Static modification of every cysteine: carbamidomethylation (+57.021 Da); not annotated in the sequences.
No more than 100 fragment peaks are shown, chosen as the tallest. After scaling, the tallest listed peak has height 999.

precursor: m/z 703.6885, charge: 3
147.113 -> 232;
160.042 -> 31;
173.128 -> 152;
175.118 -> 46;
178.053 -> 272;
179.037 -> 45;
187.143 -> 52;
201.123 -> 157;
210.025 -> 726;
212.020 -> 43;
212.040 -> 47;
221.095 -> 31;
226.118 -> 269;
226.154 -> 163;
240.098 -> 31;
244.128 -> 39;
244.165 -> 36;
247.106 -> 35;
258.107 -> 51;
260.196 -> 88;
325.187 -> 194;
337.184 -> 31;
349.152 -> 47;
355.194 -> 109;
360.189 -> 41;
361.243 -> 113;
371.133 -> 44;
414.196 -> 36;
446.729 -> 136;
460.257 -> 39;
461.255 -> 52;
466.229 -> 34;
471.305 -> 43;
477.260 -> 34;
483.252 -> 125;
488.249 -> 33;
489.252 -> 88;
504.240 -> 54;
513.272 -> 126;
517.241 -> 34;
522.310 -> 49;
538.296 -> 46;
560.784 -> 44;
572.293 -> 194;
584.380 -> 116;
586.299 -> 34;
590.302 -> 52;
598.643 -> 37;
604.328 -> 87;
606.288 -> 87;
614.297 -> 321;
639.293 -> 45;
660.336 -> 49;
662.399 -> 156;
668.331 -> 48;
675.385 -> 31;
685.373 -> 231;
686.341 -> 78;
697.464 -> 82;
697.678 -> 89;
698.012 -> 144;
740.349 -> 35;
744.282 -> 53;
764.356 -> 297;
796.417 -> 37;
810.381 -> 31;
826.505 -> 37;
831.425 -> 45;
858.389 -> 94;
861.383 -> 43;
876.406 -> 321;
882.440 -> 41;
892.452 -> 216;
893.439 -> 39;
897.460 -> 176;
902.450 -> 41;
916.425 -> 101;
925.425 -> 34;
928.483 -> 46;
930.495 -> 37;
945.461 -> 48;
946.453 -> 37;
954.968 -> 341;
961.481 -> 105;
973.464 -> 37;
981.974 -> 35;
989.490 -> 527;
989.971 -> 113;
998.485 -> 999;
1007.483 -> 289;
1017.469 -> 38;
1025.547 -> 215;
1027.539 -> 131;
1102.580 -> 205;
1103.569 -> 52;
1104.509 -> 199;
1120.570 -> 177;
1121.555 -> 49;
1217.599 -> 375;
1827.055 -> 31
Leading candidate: ISDSDRTTILDKCNETIK (99%)
PTMs: only the fixed ones; Elemental formula: C86H149N25O34S; Mass error: +0.8 ppm; Bonds covered: 14 of 17; From protein: Heat shock 70 kDa protein cognate 4 (Hsc70-4, P11147); Species: Drosophila melanogaster; Neutral mass: 2108.044 Da; Order not shown by the fragments: S4-D5, R6-T8
Fragment annotation: {"147.113": "y(1)+", "173.128": "a(2)+", "201.123": "b(2)+", "244.128": "internal DK", "260.196": "y(2)+", "361.243": "y(3)+", "446.729": "y(7)++", "504.240": "y(8)++", "517.241": "internal LDKC", "560.784": "y(9)++", "598.643": "y(15)+++", "604.328": "y(5)+", "697.678": "prec-H2O+++", "698.012": "prec-NH3+++", "764.356": "y(6)+", "796.417": "y(13)++", "810.381": "b(14)++", "858.389": "b(8)-H2O+", "876.406": "b(8)+", "892.452": "y(7)+", "897.460": "y(15)++", "916.425": "b(16)-H2O++", "925.425": "b(16)++", "946.453": "y(16)-NH3++", "954.968": "y(16)++", "973.464": "b(17)-NH3++", "981.974": "b(17)++", "989.490": "b(9)+", "989.971": "y(17)-NH3++", "998.485": "y(17)++", "1007.483": "y(8)+", "1102.580": "b(10)+", "1120.570": "y(9)+", "1217.599": "b(11)+"}

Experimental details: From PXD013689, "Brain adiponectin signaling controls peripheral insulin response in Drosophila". Sampled organism(s): Drosophila melanogaster. Recorded for this sample: material: whole larvae lysate; extract: anti-Myc immunoprecipitation. The enzyme used for digestion was trypsin. These spectra were measured on Q Exactive.